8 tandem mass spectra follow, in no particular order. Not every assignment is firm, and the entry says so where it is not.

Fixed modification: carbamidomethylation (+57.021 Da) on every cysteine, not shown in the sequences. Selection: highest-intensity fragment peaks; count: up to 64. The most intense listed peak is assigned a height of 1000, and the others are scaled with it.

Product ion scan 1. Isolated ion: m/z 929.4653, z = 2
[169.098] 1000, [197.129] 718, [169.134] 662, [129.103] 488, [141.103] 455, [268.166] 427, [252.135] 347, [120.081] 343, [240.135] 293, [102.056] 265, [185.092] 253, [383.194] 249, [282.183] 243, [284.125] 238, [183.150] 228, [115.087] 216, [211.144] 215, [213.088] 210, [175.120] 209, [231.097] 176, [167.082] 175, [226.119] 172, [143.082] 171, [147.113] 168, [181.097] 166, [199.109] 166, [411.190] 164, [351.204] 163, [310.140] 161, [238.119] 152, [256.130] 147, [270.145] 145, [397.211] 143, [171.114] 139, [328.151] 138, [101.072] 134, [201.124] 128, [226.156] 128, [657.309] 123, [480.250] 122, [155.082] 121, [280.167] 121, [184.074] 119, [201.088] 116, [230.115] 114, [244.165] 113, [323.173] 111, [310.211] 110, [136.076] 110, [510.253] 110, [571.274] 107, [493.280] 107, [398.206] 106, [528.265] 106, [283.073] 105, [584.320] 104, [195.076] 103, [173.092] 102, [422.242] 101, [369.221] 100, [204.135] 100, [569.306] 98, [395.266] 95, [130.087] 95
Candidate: APIILQT[+79.9663]SQGGAAFFAGK at M+1, long shot, 25%; or APIILQTS[+79.9663]QGGAAFFAGK at M+1, long shot, 25%
Ion assignments, taking the likeliest candidate:
[169.098] 1000 "b2", [197.129] 718 "?", [169.134] 662 "?", [129.103] 488 "y1-H2O", [141.103] 455 "a2", [268.166] 427 "?", [252.135] 347 "?", [120.081] 343 "F immonium", [240.135] 293 "?", [102.056] 265 "?", [185.092] 253 "?", [383.194] 249 "?", [282.183] 243 "b3", [284.125] 238 "?", [183.150] 228 "?", [115.087] 216 "?", [211.144] 215 "?", [213.088] 210 "?", [175.120] 209 "?", [231.097] 176 "?", [167.082] 175 "?", [226.119] 172 "?", [143.082] 171 "?", [147.113] 168 "y1", [181.097] 166 "?", [199.109] 166 "?", [411.190] 164 "?", [351.204] 163 "?", [310.140] 161 "?", [238.119] 152 "?", [256.130] 147 "?", [270.145] 145 "?", [397.211] 143 "?", [171.114] 139 "?", [328.151] 138 "?", [101.072] 134 "Q immonium", [201.124] 128 "?", [226.156] 128 "?", [657.309] 123 "?", [480.250] 122 "?", [155.082] 121 "?", [280.167] 121 "?", [184.074] 119 "?", [201.088] 116 "?", [230.115] 114 "?", [244.165] 113 "?", [323.173] 111 "?", [310.211] 110 "?", [136.076] 110 "?", [510.253] 110 "?", [571.274] 107 "?", [493.280] 107 "?", [398.206] 106 "?", [528.265] 106 "?", [283.073] 105 "?", [584.320] 104 "?", [195.076] 103 "?", [173.092] 102 "?", [422.242] 101 "y4", [369.221] 100 "?", [204.135] 100 "y2", [569.306] 98 "y5", [395.266] 95 "b4", [130.087] 95 "y1-NH3"

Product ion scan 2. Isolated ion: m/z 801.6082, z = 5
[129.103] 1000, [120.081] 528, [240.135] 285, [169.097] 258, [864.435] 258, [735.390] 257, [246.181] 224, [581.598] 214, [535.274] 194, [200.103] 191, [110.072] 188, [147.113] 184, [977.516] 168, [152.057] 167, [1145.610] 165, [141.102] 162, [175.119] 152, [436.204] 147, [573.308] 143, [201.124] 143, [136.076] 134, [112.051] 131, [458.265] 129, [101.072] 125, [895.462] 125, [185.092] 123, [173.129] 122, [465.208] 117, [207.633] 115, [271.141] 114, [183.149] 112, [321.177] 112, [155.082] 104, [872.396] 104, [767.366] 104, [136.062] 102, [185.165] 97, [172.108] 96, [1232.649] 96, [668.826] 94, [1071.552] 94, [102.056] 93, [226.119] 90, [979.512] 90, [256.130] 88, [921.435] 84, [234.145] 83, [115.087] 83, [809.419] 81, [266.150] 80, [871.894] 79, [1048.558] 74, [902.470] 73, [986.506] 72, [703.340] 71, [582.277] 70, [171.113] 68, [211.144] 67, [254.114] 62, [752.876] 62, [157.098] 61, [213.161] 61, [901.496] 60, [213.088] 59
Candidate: QAAQTVADVKS[+79.9663]PVQQTKPSPAPTSTTADSKVESKPDVK at M+2, long shot, 30%; or QAAQT[+79.9663]VADVKSPVQQTKPSPAPTSTTADSKVESKPDVK at M+2, long shot, 20%
Ion assignments, taking the likeliest candidate:
[129.103] 1000 "y1-H2O", [120.081] 528 "?", [240.135] 285 "?", [169.097] 258 "?", [864.435] 258 "?", [735.390] 257 "?", [246.181] 224 "y2", [581.598] 214 "?", [535.274] 194 "?", [200.103] 191 "b2", [110.072] 188 "?", [147.113] 184 "y1", [977.516] 168 "?", [152.057] 167 "?", [1145.610] 165 "?", [141.102] 162 "?", [175.119] 152 "?", [436.204] 147 "?", [573.308] 143 "?", [201.124] 143 "?", [136.076] 134 "?", [112.051] 131 "?", [458.265] 129 "y4", [101.072] 125 "a1", [895.462] 125 "y17++", [185.092] 123 "?", [173.129] 122 "?", [465.208] 117 "?", [207.633] 115 "?", [271.141] 114 "b3", [183.149] 112 "?", [321.177] 112 "?", [155.082] 104 "?", [872.396] 104 "?", [767.366] 104 "b8-H2O", [136.062] 102 "?", [185.165] 97 "?", [172.108] 96 "a2", [1232.649] 96 "?", [668.826] 94 "?", [1071.552] 94 "?", [102.056] 93 "E immonium", [226.119] 90 "?", [979.512] 90 "y19++", [256.130] 88 "?", [921.435] 84 "?", [234.145] 83 "?", [115.087] 83 "?", [809.419] 81 "?", [266.150] 80 "?", [871.894] 79 "?", [1048.558] 74 "?", [902.470] 73 "?", [986.506] 72 "?", [703.340] 71 "?", [582.277] 70 "?", [171.113] 68 "?", [211.144] 67 "?", [254.114] 62 "b3-NH3", [752.876] 62 "?", [157.098] 61 "?", [213.161] 61 "?", [901.496] 60 "y8", [213.088] 59 "?"

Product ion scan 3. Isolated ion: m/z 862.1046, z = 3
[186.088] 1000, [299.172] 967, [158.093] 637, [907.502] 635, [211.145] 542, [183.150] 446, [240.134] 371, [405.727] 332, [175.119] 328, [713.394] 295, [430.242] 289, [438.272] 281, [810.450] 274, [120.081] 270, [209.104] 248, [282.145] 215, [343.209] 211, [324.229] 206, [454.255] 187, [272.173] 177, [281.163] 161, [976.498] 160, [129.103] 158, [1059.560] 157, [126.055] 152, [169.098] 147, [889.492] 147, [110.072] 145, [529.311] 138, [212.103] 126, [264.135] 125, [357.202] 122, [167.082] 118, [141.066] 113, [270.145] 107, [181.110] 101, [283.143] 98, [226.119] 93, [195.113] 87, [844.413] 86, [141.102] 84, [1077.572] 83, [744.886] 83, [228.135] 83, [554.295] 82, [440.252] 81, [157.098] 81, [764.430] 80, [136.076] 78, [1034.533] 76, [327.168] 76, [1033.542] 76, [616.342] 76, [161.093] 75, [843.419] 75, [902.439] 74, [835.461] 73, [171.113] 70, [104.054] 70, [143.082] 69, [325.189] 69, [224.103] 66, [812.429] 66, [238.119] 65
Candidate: NAIPIINPATGITMTS[+79.9663]PPPSVSPAR at M+2, toss-up, 60%; or NAIPIINPATGITMT[+79.9663]SPPPSVSPAR at M+2, long shot, 15%; or NAIPIIN[+0.9840]PATGIT[+79.9663]MTSPPPSVSPAR at M+1, long shot, 5%; or NAIPIINPATGIT[+79.9663]MTSPPPSVSPAR at M+2, long shot, 5%
Organism: Neurospora crassa
Ion assignments, taking the likeliest candidate:
[186.088] 1000 "b2", [299.172] 967 "b3", [158.093] 637 "a2", [907.502] 635 "y9", [211.145] 542 "int IP", [183.150] 446 "int IP-CO", [240.134] 371 "?", [405.727] 332 "y8++", [175.119] 328 "y1", [713.394] 295 "y7", [430.242] 289 "y4", [438.272] 281 "int PIIN", [810.450] 274 "y8", [120.081] 270 "?", [209.104] 248 "?", [282.145] 215 "b3-NH3", [343.209] 211 "y3", [324.229] 206 "int IPI", [454.255] 187 "y9++", [272.173] 177 "?", [281.163] 161 "b3-H2O", [976.498] 160 "?", [129.103] 158 "?", [1059.560] 157 "?", [126.055] 152 "?", [169.098] 147 "int PA", [889.492] 147 "y9-H2O", [110.072] 145 "?", [529.311] 138 "y5", [212.103] 126 "int NP", [264.135] 125 "?", [357.202] 122 "y7++", [167.082] 118 "?", [141.066] 113 "?", [270.145] 107 "int PAT", [181.110] 101 "?", [283.143] 98 "int NPA", [226.119] 93 "?", [195.113] 87 "int PP", [844.413] 86 "?", [141.102] 84 "int PA-CO", [1077.572] 83 "y11-H3PO4", [744.886] 83 "?", [228.135] 83 "int IN", [554.295] 82 "?", [440.252] 81 "int PATGI", [157.098] 81 "?", [764.430] 80 "?", [136.076] 78 "?", [1034.533] 76 "?", [327.168] 76 "int PATG", [1033.542] 76 "?", [616.342] 76 "y6", [161.093] 75 "?", [843.419] 75 "?", [902.439] 74 "?", [835.461] 73 "?", [171.113] 70 "int GI", [104.054] 70 "M immonium", [143.082] 69 "?", [325.189] 69 "int INP", [224.103] 66 "?", [812.429] 66 "?", [238.119] 65 "?"

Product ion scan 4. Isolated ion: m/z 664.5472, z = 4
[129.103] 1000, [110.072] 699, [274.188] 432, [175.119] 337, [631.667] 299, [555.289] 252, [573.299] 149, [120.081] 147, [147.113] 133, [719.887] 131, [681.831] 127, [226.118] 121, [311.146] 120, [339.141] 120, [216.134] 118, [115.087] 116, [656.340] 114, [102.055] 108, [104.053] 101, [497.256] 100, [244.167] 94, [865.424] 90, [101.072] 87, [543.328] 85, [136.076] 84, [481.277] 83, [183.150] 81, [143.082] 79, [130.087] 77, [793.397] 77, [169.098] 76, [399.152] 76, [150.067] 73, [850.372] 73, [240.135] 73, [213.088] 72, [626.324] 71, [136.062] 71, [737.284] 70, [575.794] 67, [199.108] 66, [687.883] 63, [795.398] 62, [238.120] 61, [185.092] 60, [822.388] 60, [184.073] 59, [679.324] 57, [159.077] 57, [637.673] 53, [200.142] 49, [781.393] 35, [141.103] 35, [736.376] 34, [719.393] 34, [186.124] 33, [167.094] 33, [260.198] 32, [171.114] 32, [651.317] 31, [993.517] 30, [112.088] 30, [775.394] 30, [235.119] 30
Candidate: GSGHPDADLMNNKLPEHTS[+79.9663]PSDVR at M+1, likely, 75%; or GSGHPDADLMNNKLPEHT[+79.9663]SPSDVR at M+1, long shot, 10%
Organism: Neurospora crassa
Ion assignments, taking the likeliest candidate:
[129.103] 1000 "?", [110.072] 699 "H immonium", [274.188] 432 "y2", [175.119] 337 "y1", [631.667] 299 "?", [555.289] 252 "y5-H2O", [573.299] 149 "y5", [120.081] 147 "?", [147.113] 133 "?", [719.887] 131 "?", [681.831] 127 "?", [226.118] 121 "?", [311.146] 120 "a4", [339.141] 120 "b4", [216.134] 118 "?", [115.087] 116 "?", [656.340] 114 "?", [102.055] 108 "E immonium", [104.053] 101 "M immonium", [497.256] 100 "?", [244.167] 94 "?", [865.424] 90 "?", [101.072] 87 "?", [543.328] 85 "?", [136.076] 84 "?", [481.277] 83 "?", [183.150] 81 "?", [143.082] 79 "?", [130.087] 77 "?", [793.397] 77 "?", [169.098] 76 "?", [399.152] 76 "int PDAD", [150.067] 73 "?", [850.372] 73 "b9", [240.135] 73 "?", [213.088] 72 "?", [626.324] 71 "?", [136.062] 71 "?", [737.284] 70 "b8", [575.794] 67 "?", [199.108] 66 "?", [687.883] 63 "?", [795.398] 62 "?", [238.120] 61 "?", [185.092] 60 "?", [822.388] 60 "?", [184.073] 59 "b3-H2O", [679.324] 57 "?", [159.077] 57 "?", [637.673] 53 "?", [200.142] 49 "?", [781.393] 35 "?", [141.103] 35 "?", [736.376] 34 "?", [719.393] 34 "?", [186.124] 33 "?", [167.094] 33 "?", [260.198] 32 "?", [171.114] 32 "?", [651.317] 31 "?", [993.517] 30 "?", [112.088] 30 "R-NH3 immonium", [775.394] 30 "?", [235.119] 30 "?"

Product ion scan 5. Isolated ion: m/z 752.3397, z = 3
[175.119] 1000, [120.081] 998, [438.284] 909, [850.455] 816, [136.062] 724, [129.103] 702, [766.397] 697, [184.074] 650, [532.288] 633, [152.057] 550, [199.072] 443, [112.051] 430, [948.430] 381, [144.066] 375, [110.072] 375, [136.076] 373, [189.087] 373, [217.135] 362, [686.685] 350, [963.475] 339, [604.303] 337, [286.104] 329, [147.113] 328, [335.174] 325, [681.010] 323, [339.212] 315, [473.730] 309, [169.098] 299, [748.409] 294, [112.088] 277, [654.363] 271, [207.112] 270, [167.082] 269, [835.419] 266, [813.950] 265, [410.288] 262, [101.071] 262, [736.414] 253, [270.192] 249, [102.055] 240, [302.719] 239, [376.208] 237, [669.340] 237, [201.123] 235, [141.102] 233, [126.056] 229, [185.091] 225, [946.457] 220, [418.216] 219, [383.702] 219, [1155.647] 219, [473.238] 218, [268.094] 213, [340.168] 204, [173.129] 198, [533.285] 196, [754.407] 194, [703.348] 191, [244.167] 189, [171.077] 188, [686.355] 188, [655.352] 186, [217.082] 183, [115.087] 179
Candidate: RLS[+79.9663]VPSGGNPFQS[+79.9663]PHGSNVR at M+2, very likely, 90%
Calculated mass: 2251.9889 Da | Organism: Neurospora crassa
Ion assignments:
[175.119] 1000 "y1", [120.081] 998 "F immonium", [438.284] 909 "b4-H3PO4", [850.455] 816 "b9-H3PO4", [136.062] 724 "?", [129.103] 702 "?", [766.397] 697 "y7", [184.074] 650 "?", [532.288] 633 "y5", [152.057] 550 "?", [199.072] 443 "?", [112.051] 430 "?", [948.430] 381 "b9", [144.066] 375 "?", [110.072] 375 "H immonium", [136.076] 373 "?", [189.087] 373 "?", [217.135] 362 "?", [686.685] 350 "?", [963.475] 339 "y9-H3PO4", [604.303] 337 "y11-H3PO4++", [286.104] 329 "?", [147.113] 328 "?", [335.174] 325 "y6++", [681.010] 323 "?", [339.212] 315 "b3-H3PO4", [473.730] 309 "?", [169.098] 299 "?", [748.409] 294 "?", [112.088] 277 "R-NH3 immonium", [654.363] 271 "?", [207.112] 270 "?", [167.082] 269 "?", [835.419] 266 "y8-H3PO4", [813.950] 265 "?", [410.288] 262 "?", [101.071] 262 "Q immonium", [736.414] 253 "b8-H3PO4", [270.192] 249 "b2", [102.055] 240 "?", [302.719] 239 "?", [376.208] 237 "?", [669.340] 237 "y6", [201.123] 235 "?", [141.102] 233 "?", [126.056] 229 "?", [185.091] 225 "?", [946.457] 220 "?", [418.216] 219 "y8-H3PO4++", [383.702] 219 "y7++", [1155.647] 219 "?", [473.238] 218 "?", [268.094] 213 "?", [340.168] 204 "?", [173.129] 198 "?", [533.285] 196 "?", [754.407] 194 "?", [703.348] 191 "?", [244.167] 189 "?", [171.077] 188 "?", [686.355] 188 "?", [655.352] 186 "?", [217.082] 183 "?", [115.087] 179 "?"

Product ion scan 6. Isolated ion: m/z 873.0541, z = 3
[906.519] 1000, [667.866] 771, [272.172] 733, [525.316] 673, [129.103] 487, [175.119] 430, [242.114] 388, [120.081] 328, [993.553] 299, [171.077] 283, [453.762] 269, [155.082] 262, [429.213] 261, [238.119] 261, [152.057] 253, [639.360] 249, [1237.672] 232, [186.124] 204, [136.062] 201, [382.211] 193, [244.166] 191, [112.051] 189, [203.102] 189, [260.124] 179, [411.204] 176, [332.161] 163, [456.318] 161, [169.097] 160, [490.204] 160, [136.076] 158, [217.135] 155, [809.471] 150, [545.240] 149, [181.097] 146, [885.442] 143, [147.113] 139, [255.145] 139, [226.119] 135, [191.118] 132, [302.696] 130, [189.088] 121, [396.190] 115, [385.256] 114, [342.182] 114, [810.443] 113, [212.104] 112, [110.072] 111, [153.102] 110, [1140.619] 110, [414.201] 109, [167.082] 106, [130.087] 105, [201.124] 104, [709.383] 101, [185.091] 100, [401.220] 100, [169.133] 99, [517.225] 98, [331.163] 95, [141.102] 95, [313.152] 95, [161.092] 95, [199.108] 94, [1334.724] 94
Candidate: TSAATM[+15.9949]SS[+79.9663]NPGT[+79.9663]PPFSPGLNPGVPR at M+1, toss-up, 40%; or TSAATM[+15.9949]S[+79.9663]SNPGT[+79.9663]PPFSPGLNPGVPR at M+1, long shot, 30%; or TSAAT[+79.9663]M[+15.9949]SSNPGT[+79.9663]PPFSPGLNPGVPR at M+1, long shot, 10%; or TSAATM[+15.9949]S[+79.9663]S[+79.9663]NPGTPPFSPGLNPGVPR at M+1, long shot, 5%
Organism: Neurospora crassa
Ion assignments, taking the likeliest candidate:
[906.519] 1000 "y9", [667.866] 771 "y13++", [272.172] 733 "y2", [525.316] 673 "y5", [129.103] 487 "?", [175.119] 430 "y1", [242.114] 388 "b3-H2O", [120.081] 328 "F immonium", [993.553] 299 "y10", [171.077] 283 "b2-H2O", [453.762] 269 "y9++", [155.082] 262 "int PG", [429.213] 261 "int PPFS", [238.119] 261 "?", [152.057] 253 "?", [639.360] 249 "y6", [1237.672] 232 "y12", [186.124] 204 "y3++", [136.062] 201 "?", [382.211] 193 "int PGLN", [244.166] 191 "?", [112.051] 189 "?", [203.102] 189 "?", [260.124] 179 "b3", [411.204] 176 "?", [332.161] 163 "int PFS", [456.318] 161 "?", [169.097] 160 "?", [490.204] 160 "?", [136.076] 158 "?", [217.135] 155 "?", [809.471] 150 "y8", [545.240] 149 "?", [181.097] 146 "?", [885.442] 143 "?", [147.113] 139 "?", [255.145] 139 "y2-NH3", [226.119] 135 "?", [191.118] 132 "?", [302.696] 130 "?", [189.088] 121 "b2", [396.190] 115 "?", [385.256] 114 "?", [342.182] 114 "int PPF", [810.443] 113 "?", [212.104] 112 "int NP", [110.072] 111 "?", [153.102] 110 "?", [1140.619] 110 "y11", [414.201] 109 "b5-H2O", [167.082] 106 "int SP-H2O", [130.087] 105 "?", [201.124] 104 "?", [709.383] 101 "y14-H3PO4++", [185.091] 100 "int SP", [401.220] 100 "?", [169.133] 99 "?", [517.225] 98 "?", [331.163] 95 "b4", [141.102] 95 "?", [313.152] 95 "b4-H2O", [161.092] 95 "a2", [199.108] 94 "?", [1334.724] 94 "y13"

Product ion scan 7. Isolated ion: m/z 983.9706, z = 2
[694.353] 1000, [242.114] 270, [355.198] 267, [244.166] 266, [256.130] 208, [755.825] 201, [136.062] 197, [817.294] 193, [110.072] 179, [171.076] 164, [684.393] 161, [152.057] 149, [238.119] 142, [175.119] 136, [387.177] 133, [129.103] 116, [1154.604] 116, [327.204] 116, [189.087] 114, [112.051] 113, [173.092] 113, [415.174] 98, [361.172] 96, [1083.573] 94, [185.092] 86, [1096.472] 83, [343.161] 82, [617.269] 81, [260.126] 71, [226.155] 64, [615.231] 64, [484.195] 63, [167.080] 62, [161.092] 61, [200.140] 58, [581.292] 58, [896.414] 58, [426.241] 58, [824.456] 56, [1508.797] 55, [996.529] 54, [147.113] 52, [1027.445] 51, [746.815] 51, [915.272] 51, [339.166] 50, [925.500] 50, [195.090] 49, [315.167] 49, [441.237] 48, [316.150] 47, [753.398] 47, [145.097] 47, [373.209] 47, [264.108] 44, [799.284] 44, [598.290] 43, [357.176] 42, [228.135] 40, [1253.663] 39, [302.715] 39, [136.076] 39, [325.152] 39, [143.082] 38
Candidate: STATPSAVASATAS[+79.9663]PTLEPK, very likely, 95%
Calculated mass: 1965.9296 Da | Precursor error: -1.5 ppm | Organism: Neurospora crassa | Cleavage: one end was not made by the enzyme
Ion assignments:
[694.353] 1000 "?", [242.114] 270 "b3-H2O", [355.198] 267 "y3-H2O", [244.166] 266 "y2", [256.130] 208 "int PSA", [755.825] 201 "?", [136.062] 197 "?", [817.294] 193 "?", [110.072] 179 "?", [171.076] 164 "b2-H2O", [684.393] 161 "y6", [152.057] 149 "?", [238.119] 142 "int PSA-H2O", [175.119] 136 "?", [387.177] 133 "?", [129.103] 116 "y1-H2O", [1154.604] 116 "y12-H3PO4", [327.204] 116 "?", [189.087] 114 "b2", [112.051] 113 "?", [173.092] 113 "?", [415.174] 98 "?", [361.172] 96 "b4", [1083.573] 94 "y11-H3PO4", [185.092] 86 "?", [1096.472] 83 "?", [343.161] 82 "b4-H2O", [617.269] 81 "?", [260.126] 71 "b3", [226.155] 64 "y2-H2O", [615.231] 64 "?", [484.195] 63 "?", [167.080] 62 "?", [161.092] 61 "a2", [200.140] 58 "?", [581.292] 58 "?", [896.414] 58 "?", [426.241] 58 "?", [824.456] 56 "y8-H3PO4", [1508.797] 55 "y16-H3PO4", [996.529] 54 "y10-H3PO4", [147.113] 52 "y1", [1027.445] 51 "?", [746.815] 51 "?", [915.272] 51 "?", [339.166] 50 "?", [925.500] 50 "y9-H3PO4", [195.090] 49 "?", [315.167] 49 "?", [441.237] 48 "int PTLE", [316.150] 47 "?", [753.398] 47 "?", [145.097] 47 "?", [373.209] 47 "y3", [264.108] 44 "?", [799.284] 44 "?", [598.290] 43 "b7-H2O", [357.176] 42 "int ATPS", [228.135] 40 "?", [1253.663] 39 "?", [302.715] 39 "?", [136.076] 39 "?", [325.152] 39 "?", [143.082] 38 "?"

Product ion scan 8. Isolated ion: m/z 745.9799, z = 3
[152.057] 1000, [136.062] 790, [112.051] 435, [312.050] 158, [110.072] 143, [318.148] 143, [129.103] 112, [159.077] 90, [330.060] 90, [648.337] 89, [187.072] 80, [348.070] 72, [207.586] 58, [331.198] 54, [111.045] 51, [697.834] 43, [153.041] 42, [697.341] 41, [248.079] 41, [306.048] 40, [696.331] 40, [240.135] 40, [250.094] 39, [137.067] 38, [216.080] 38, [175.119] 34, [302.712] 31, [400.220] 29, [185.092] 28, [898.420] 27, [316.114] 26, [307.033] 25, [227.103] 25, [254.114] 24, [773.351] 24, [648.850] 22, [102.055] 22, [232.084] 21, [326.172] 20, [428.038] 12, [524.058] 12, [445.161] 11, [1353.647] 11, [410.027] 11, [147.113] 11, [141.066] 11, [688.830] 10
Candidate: DAEEKPEVHSGSATTSS[+79.9663]HGEV at M+2, long shot, 10%; or DAEEKPEVHSGSATTS[+79.9663]SHGEV at M+2, long shot, 10%; or DAEEKPEVHSGS[+79.9663]ATTSSHGEV at M+2, long shot, 10%; or DAEEKPEVHS[+79.9663]GSATTSSHGEV at M+2, long shot, 5%
Ion assignments, taking the likeliest candidate:
[152.057] 1000 "?", [136.062] 790 "?", [112.051] 435 "?", [312.050] 158 "?", [110.072] 143 "H immonium", [318.148] 143 "?", [129.103] 112 "?", [159.077] 90 "a2", [330.060] 90 "?", [648.337] 89 "?", [187.072] 80 "b2", [348.070] 72 "?", [207.586] 58 "?", [331.198] 54 "?", [111.045] 51 "?", [697.834] 43 "?", [153.041] 42 "?", [697.341] 41 "?", [248.079] 41 "?", [306.048] 40 "?", [696.331] 40 "?", [240.135] 40 "?", [250.094] 39 "?", [137.067] 38 "?", [216.080] 38 "?", [175.119] 34 "?", [302.712] 31 "?", [400.220] 29 "?", [185.092] 28 "?", [898.420] 27 "b8", [316.114] 26 "b3", [307.033] 25 "?", [227.103] 25 "?", [254.114] 24 "?", [773.351] 24 "?", [648.850] 22 "?", [102.055] 22 "E immonium", [232.084] 21 "?", [326.172] 20 "?", [428.038] 12 "?", [524.058] 12 "?", [445.161] 11 "b4", [1353.647] 11 "?", [410.027] 11 "?", [147.113] 11 "?", [141.066] 11 "?", [688.830] 10 "?"

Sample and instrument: The sample was obtained from Neurospora crassa. Cleaved with trypsin. Instrument = Q Exactive.